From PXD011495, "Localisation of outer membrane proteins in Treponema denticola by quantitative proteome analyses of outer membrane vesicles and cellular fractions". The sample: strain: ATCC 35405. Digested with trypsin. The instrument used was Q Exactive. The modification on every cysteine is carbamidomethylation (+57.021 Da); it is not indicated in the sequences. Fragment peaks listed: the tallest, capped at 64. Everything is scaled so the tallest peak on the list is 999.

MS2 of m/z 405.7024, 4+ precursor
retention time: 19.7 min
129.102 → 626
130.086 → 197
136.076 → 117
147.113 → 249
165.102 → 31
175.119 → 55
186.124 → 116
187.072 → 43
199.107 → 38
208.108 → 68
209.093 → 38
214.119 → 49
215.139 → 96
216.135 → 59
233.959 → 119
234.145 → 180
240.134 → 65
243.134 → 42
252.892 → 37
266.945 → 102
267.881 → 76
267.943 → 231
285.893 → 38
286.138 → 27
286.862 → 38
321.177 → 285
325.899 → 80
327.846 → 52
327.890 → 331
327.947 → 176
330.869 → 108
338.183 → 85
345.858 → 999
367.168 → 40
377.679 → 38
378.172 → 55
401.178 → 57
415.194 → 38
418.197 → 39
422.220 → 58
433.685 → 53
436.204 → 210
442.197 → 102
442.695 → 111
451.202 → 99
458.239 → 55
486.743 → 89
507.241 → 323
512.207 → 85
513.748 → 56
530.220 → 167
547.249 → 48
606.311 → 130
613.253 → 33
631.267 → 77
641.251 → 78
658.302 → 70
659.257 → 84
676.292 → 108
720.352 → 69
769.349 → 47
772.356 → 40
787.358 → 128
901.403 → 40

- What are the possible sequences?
  1) IEERDEKNVADSSK | almost certain

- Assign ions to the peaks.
  129.102 y1-H2O; 130.086 y1-NH3; 147.113 y1; 215.139 a2; 216.135 y2-H2O; 234.145 y2; 243.134 b2; 286.138 VAD internal; 321.177 y3; 401.178 ERD internal; 415.194 EER internal; 418.197 y4-H2O; 436.204 y4; 507.241 y5; 530.220 EERD internal; 606.311 y6; 720.352 y7; 772.356 b6

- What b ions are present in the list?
  b2 and b6.

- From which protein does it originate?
  Trypsin domain/PDZ domain protein (TDE_2300, Q73KB9), residues 388 to 401.